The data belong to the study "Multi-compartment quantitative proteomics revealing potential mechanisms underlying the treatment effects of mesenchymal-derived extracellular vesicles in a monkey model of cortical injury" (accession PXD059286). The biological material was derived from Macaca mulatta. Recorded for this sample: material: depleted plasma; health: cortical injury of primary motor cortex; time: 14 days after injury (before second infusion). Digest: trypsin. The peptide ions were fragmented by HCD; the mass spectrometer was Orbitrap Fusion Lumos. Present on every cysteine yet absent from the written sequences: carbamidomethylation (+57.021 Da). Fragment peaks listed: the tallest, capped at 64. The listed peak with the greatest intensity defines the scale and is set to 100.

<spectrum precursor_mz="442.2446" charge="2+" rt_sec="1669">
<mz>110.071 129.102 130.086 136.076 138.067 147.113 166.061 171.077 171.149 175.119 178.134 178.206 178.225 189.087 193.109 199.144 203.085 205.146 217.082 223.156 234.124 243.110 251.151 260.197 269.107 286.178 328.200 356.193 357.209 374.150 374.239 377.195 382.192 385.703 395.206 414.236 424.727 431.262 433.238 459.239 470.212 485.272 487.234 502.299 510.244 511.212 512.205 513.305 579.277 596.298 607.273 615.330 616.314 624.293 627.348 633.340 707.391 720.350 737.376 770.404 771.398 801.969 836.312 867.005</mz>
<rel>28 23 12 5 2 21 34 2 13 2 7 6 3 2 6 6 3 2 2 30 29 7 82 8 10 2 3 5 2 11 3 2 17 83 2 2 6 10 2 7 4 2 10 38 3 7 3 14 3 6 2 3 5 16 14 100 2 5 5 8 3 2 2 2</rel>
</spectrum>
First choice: LHMAGNLK
Estimated probability: 99%
PTMs: none
Precursor mass error: +0.1 ppm
Share of listed intensity explained: 72%
Cleavages seen: 7 of 7
Neutral mass: 882.475 Da
Residues whose order the peaks leave open: none
Explained peaks:
mz,ion
110.071,Imm-H
129.102,y1-H2O
130.086,y1-NH3
147.113,y1
203.085,MA internal
223.156,a2
243.110,AGN internal
251.151,b2
260.197,y2
269.107,HM internal
356.193,AGNL internal
357.209,y3-NH3
374.150,MAGN internal
374.239,y3
382.192,b3
385.703,y7²⁺
414.236,y4-NH3
431.262,y4
433.238,p-H2O²⁺
485.272,y5-NH3
502.299,y5
596.298,a6
607.273,b6-NH3
616.314,y6-NH3
624.293,b6
633.340,y6
720.350,b7-NH3
737.376,b7
770.404,y7